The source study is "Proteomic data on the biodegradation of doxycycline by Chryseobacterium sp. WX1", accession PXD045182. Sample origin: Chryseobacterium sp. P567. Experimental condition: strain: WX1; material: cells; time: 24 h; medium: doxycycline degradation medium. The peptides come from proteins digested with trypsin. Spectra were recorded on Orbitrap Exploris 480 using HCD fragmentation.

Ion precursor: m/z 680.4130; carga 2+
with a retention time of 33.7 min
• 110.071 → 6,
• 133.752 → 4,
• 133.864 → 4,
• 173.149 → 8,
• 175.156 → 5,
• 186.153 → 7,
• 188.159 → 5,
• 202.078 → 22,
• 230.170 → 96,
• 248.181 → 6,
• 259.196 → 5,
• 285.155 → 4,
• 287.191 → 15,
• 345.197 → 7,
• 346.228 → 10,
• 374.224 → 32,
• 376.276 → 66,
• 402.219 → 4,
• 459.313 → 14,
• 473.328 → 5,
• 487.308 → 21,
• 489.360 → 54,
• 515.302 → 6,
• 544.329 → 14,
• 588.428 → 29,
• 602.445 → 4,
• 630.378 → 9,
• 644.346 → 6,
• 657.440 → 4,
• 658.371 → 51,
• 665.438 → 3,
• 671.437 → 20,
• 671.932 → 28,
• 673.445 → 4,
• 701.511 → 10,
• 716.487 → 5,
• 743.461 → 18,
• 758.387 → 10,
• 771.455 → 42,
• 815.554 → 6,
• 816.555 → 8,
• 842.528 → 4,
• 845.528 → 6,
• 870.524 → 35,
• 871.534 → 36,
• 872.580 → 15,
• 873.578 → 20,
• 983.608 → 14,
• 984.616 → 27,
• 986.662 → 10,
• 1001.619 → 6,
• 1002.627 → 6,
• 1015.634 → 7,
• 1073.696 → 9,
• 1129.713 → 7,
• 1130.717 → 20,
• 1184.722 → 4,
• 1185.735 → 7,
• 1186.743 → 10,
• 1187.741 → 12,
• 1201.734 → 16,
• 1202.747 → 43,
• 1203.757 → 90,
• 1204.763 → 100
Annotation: 230.170 cleaved tag; 376.276 y1; 489.360 y2; 374.224 a2; 487.308 a3; 758.387 b5; 345.197 b1; 1015.634 y7; 644.346 b4; 845.528 y5; 515.302 b3; 716.487 y4; 402.219 b2; 602.445 y3
Proposed peptide: (+229.16)-N(+0.98)GIENILK(+229.16), 0.99
Modified residues: a TMT 6/10/11-plex tag on the N-terminus, deamidation on N1 and a TMT 6/10/11-plex tag on K8
Formula: C55[13C]8H108N12[15N]2O18
Theoretical neutral mass: 1358.8175 Da
Precursor error: -4.5 ppm
Share of listed intensity explained: 27%
Cleavages seen: 7 of 7
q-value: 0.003
Precursor neutral mass: 1358.811 Da
Order not shown by the fragments: none